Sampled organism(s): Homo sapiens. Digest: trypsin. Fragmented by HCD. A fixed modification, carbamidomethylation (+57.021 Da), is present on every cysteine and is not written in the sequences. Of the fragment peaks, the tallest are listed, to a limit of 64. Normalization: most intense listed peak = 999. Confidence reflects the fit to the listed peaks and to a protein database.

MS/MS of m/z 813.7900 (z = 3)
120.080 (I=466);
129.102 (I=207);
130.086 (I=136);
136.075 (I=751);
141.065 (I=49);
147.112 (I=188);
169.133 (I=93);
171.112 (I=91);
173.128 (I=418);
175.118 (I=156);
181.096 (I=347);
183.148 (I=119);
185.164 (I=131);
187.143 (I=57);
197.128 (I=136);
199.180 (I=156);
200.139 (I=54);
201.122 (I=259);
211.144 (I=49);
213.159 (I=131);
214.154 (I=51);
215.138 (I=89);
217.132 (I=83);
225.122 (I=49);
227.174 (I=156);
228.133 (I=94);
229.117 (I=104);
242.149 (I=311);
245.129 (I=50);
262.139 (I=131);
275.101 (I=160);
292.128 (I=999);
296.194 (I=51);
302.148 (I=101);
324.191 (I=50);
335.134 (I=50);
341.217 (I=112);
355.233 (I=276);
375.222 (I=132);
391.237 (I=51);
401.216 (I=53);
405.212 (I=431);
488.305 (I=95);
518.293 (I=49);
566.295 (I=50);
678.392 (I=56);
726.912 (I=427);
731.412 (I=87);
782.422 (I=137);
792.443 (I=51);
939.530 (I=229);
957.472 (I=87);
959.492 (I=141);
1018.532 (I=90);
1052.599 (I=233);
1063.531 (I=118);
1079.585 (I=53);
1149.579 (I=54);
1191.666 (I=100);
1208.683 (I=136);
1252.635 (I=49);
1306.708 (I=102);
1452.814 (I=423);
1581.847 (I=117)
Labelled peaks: y1 147.112 | y2 262.139 | y3 375.222 | y4 488.305 | y8 939.530 | y9 1052.599 | y11 1208.683 | y12++ 678.392 | y13 1452.814 | y13++ 726.912 | y14 1581.847 | b2 292.128 | b3 405.212 | b4 518.293 | y1-H2O 129.102 | y1-NH3 130.086 | y11-NH3 1191.666 | y14-H2O++ 782.422 | b2-NH3 275.101 | internal IS-CO 173.128 | internal LV-CO 185.164 | internal LL-CO 199.180 | internal IS 201.122 | internal LV 213.159 | internal QL-CO 214.154 | internal PF-CO 217.132 | internal LL 227.174 | internal VE 229.117 | internal QL 242.149 | internal PF 245.129 | internal PFG 302.148 | internal QLV 341.217 | internal QLL 355.233 | internal PFGV 401.216 | imm. F 120.080 | imm. Y 136.075
Sequence: YQLLQLVEPFGVISNHLILN(deam)K (secure, 99%)
Bond coverage: 13 of 20
Stretches of unproven order: Y1-Q2, Q5-V7, G11-V12, S14-L17